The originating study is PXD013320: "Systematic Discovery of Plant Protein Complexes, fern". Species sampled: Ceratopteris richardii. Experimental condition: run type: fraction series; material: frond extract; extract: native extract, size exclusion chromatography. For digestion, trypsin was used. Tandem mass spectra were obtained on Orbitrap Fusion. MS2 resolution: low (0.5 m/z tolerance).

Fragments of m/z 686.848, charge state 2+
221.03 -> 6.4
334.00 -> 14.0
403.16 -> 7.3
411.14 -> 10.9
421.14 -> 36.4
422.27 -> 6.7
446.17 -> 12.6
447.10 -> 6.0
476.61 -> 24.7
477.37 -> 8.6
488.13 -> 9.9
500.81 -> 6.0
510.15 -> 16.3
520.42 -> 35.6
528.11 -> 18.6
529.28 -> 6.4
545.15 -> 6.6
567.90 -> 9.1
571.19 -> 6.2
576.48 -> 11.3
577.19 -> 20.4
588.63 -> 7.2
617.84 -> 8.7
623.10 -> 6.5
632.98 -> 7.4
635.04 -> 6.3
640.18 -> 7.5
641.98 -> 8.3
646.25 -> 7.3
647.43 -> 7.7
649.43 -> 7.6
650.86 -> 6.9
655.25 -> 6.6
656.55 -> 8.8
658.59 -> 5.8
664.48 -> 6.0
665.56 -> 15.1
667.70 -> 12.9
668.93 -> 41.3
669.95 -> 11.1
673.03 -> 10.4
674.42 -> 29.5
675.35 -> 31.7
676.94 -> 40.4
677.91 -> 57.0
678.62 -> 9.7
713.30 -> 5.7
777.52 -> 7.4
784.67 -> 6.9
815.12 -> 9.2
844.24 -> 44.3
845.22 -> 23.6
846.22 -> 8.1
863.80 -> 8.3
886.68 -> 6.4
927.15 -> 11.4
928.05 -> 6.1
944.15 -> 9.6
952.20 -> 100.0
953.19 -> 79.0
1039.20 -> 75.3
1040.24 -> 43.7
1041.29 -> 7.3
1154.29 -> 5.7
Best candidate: GYISPYFVNNAK
P(correct): 99%
Mods: none
Molecular formula: C65H93N15O18
Share of listed intensity explained: 43%
Precursor neutral mass: 1371.681 Da
Residues the ladder does not order: G1-Y2, P5-F7, N9-K12
Fragment matches:
* 221.03 = b_2
* 334.00 = b_3
* 403.16 = b_4-H2O
* 421.14 = b_4
* 422.27 = b_4 isotope
* 446.17 = y_4
* 476.61 = y_8++
* 520.42 = y_9++
* 528.11 = y_5-NH3
* 529.28 = y_5-NH3 isotope
* 545.15 = y_5
* 576.48 = y_10++
* 677.91 = precursor-H2O++
* 927.15 = b_8
* 928.05 = b_8 isotope
* 952.20 = y_8
* 1039.20 = y_9
* 1040.24 = y_9 isotope